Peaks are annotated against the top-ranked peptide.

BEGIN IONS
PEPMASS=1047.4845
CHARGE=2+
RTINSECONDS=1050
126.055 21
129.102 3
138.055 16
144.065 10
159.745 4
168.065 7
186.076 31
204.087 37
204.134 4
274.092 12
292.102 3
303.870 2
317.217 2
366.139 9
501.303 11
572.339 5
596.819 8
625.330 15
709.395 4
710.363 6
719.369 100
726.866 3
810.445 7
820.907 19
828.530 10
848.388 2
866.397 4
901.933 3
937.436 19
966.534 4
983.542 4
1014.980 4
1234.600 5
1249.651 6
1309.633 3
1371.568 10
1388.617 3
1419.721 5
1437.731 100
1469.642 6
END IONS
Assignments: 204.13 y2 +GK, 317.22 y3 +L, 501.30 y5 +PS, 572.34 y6 +A, 709.40 y7 +H, 810.45 y8 +T, 966.53 y10 +GV, 596.82 y12++ +PE, 1249.65 y13 +G, 625.33 y13++, 866.40 b9, 937.44 b10 +A, 1234.60 b13 +PSL, 129.10 y1-H2O, 848.39 b9-H2O, 138.06 HexNAc fragment oxonium, 144.07 HexNAc fragment oxonium, 168.07 HexNAc-2H2O oxonium, 186.08 HexNAc-H2O oxonium, 204.09 HexNAc oxonium, 274.09 NeuAc-H2O oxonium, 292.10 NeuAc oxonium, 366.14 HexHexNAc oxonium, 719.37 Y0++, 820.91 Y1++, 1437.73 Y0
Peptide candidates:
#1 STGPEGVTHAPSLGK and O-linked sugar of composition HexNAc1Hex1NeuAc1 (+656.228 Da), position not fixed by the fragments: 90%
Precursor neutral mass: 2092.954 Da

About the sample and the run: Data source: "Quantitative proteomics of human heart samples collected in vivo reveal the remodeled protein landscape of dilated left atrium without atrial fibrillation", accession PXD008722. Species: Homo sapiens. Protease for the digest: trypsin. Instrument and fragmentation method: Q Exactive, HCD.